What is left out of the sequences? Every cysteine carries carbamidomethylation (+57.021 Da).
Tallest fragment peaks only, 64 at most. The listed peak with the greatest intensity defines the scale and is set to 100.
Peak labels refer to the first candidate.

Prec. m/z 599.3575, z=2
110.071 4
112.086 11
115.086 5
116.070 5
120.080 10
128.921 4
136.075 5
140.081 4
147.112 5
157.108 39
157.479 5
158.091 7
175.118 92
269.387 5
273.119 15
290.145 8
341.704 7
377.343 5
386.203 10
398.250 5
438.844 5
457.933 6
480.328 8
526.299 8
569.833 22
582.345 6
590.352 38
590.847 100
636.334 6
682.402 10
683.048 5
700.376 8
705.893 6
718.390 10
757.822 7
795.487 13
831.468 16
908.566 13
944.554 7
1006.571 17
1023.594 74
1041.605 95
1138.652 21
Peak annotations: y1 (175.12), y2 (290.15), y5 (718.39), y6 (831.47), y7 (944.55), y8 (1041.61), b4 (480.33), b5 (682.40), b5(2+) (341.70), b6 (795.49), b6(2+) (398.25), b7 (908.57), b8 (1023.59), y1-18 (157.11), y1-17 (158.09), y2-17 (273.12), y3-17 (386.20), y5-18 (700.38), b8-17 (1006.57), precursor-18(2+) (590.35), precursor-17(2+) (590.85), internal PLLW(ox) (526.30), immonium R-17 (112.09)
Peptide candidates:
1) RPLLW(ox)ILDR: fairly confident
Modified residues: oxidation on W5
Explained intensity: 81%
Cleavages seen: 8 of 8
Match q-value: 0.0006
From protein: Phosphatidylglycerol--prolipoprotein diacylglyceryl transferase (lgt, A5FHM3)
Order taken from the database: none

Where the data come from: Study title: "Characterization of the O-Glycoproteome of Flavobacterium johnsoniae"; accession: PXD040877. The origin of the sample is Flavobacterium johnsoniae UW101. Conditions of this sample: strain: UW101; extract: SDS-PAGE gel bands, trypsin digest. The digesting enzyme was trypsin. Spectra were acquired on Orbitrap Fusion Lumos.